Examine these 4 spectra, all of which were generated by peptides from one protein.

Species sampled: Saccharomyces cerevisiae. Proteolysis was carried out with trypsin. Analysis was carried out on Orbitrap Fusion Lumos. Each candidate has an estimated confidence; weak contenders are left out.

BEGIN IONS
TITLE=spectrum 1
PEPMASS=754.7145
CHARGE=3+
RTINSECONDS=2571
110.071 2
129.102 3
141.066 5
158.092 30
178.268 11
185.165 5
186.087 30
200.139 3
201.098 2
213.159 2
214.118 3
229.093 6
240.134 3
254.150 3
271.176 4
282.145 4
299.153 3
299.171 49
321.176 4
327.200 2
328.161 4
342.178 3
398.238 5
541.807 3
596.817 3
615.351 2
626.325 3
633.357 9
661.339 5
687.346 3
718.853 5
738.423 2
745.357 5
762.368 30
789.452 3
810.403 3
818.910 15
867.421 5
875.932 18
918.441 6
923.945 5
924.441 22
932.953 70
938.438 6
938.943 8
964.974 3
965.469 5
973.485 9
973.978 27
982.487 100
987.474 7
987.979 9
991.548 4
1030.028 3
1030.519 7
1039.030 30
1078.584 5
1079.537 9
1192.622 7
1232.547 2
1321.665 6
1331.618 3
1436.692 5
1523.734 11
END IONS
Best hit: NAIVNNLSDENSTTRPSKSSK, 0.99
What each peak is: 129.10 y1-H2O | 158.09 a2 | 185.17 int IV-CO | 186.09 b2 | 201.10 int NN-CO | 213.16 int IV | 214.12 int VN | 229.09 int NN | 271.18 a3 | 282.15 b3-NH3 | 299.17 b3 | 321.18 y3 | 327.20 int IVN | 328.16 int VNN | 342.18 int NNL | 398.24 b4 | 596.82 y11++ | 615.35 y6-H2O | 626.33 b6 | 633.36 y6 | 661.34 y12++ | 718.85 y13++ | 762.37 y14++ | 789.45 y7 | 810.40 y15-NH3++ | 818.91 y15++ | 867.42 y16-NH3++ | 875.93 y16++ | 923.95 y17-H2O++ | 924.44 b9-NH3 | 932.95 y17++ | 973.49 y18-H2O++ | 973.98 y18-NH3++ | 982.49 y18++ | 991.55 y9 | 1030.03 y19-H2O++ | 1030.52 y19-NH3++ | 1039.03 y19++ | 1078.58 y10 | 1192.62 y11 | 1321.67 y12 | 1436.69 y13 | 1523.73 y14

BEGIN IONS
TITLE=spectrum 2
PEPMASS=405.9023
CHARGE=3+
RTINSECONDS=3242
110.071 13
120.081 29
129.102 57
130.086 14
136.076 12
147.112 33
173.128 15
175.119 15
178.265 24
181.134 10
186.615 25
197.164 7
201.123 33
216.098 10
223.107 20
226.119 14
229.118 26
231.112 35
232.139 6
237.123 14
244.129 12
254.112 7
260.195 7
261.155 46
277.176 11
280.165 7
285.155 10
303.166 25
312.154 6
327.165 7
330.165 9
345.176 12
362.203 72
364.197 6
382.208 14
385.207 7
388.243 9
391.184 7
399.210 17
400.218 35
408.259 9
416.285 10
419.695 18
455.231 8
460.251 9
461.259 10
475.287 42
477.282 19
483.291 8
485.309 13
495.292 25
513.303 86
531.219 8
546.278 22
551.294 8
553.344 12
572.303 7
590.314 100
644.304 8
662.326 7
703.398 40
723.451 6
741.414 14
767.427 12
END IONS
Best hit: KSSPLLDITNK, 0.99
What each peak is: 129.10 y1-H2O | 130.09 y1-NH3 | 147.11 y1 | 201.12 int LD-CO | 216.10 int TN | 229.12 int LD | 244.13 y2-NH3 | 261.16 y2 | 285.16 b3-H2O | 303.17 b3 | 312.15 int DIT-H2O | 330.17 int DIT | 345.18 y3-NH3 | 362.20 y3 | 382.21 b4-H2O | 385.21 int SSPL | 400.22 b4 | 475.29 y4 | 485.31 a5 | 495.29 b5-H2O | 513.30 b5 | 572.30 y5-H2O | 590.31 y5 | 703.40 y6 | 741.41 b7

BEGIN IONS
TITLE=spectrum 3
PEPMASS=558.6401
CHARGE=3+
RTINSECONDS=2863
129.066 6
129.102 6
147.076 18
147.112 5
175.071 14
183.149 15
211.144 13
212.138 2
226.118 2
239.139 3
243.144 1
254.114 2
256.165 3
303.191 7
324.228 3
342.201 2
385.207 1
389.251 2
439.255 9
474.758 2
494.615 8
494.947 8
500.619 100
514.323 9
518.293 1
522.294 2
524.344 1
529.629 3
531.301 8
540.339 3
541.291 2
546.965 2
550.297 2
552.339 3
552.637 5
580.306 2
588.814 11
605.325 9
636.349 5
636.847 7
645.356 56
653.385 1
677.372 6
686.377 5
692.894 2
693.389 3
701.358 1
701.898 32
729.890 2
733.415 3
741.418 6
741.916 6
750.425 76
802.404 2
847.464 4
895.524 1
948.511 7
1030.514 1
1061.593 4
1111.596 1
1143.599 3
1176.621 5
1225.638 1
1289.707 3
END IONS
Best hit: SSPLLDITNKSENKK, 0.99
What each peak is: 129.10 y1-H2O | 147.08 a2 | 147.11 y1 | 175.07 b2 | 183.15 int PL-CO | 211.14 int PL | 243.14 int NK | 254.11 b3-H2O | 324.23 int PLL | 342.20 int LLD | 385.21 b4 | 389.25 y3 | 439.26 int PLLD | 474.76 y8++ | 500.62 y13+++ | 518.29 y4 | 522.29 y9-H2O++ | 529.63 y14+++ | 531.30 y9++ | 552.34 int PLLDI | 552.64 precursor-H2O+++ | 580.31 y10-NH3++ | 588.81 y10++ | 605.33 y5 | 636.35 y11-H2O++ | 636.85 y11-NH3++ | 645.36 y11++ | 653.39 int PLLDIT | 692.89 y12-H2O++ | 693.39 y12-NH3++ | 701.90 y12++ | 733.42 y6 | 741.42 y13-H2O++ | 741.92 y13-NH3++ | 750.43 y13++ | 847.46 y7 | 948.51 y8 | 1061.59 y9 | 1176.62 y10 | 1289.71 y11

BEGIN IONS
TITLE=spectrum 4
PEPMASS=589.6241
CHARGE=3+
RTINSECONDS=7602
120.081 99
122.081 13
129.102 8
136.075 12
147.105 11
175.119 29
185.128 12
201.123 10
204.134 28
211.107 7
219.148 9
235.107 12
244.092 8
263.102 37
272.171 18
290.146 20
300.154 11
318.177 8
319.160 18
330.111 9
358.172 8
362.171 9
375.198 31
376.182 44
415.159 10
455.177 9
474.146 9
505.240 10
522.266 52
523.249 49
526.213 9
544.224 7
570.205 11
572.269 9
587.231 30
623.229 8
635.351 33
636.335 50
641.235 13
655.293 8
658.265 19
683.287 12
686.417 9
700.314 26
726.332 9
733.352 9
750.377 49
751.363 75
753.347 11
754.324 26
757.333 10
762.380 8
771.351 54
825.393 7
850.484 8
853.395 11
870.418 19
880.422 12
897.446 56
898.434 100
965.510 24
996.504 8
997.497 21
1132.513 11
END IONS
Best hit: LNEDDLAVFDLFGNGK, 0.99
What each peak is: 120.08 imm F | 129.10 y1-H2O | 185.13 int LA | 204.13 y2 | 211.11 b2-NH3 | 235.11 int FD-CO | 244.09 int NE | 263.10 int FD | 300.15 int DLA | 318.18 y3 | 358.17 y4-NH3 | 362.17 int VFD | 375.20 y4 | 455.18 b4-NH3 | 474.15 int NEDD | 505.24 y5-NH3 | 522.27 y5 | 570.21 b5-NH3 | 587.23 b5 | 635.35 y6 | 683.29 b6-NH3 | 700.31 b6 | 733.35 y7-NH3 | 750.38 y7 | 753.35 b7-H2O | 754.32 b7-NH3 | 771.35 b7 | 853.40 b8-NH3 | 870.42 b8 | 880.42 y8-NH3 | 897.45 y8 | 1132.51 b10

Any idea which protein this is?
Shugoshin (SGO1, Q08490).

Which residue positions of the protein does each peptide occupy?
KSSPLLDITNK (485-495), SSPLLDITNKSENKK (486-500), NAIVNNLSDENSTTRPSKSSK (511-531), LNEDDLAVFDLFGNGK (562-577).

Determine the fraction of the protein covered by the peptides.
Together they cover 53 out of 590 residues (9%).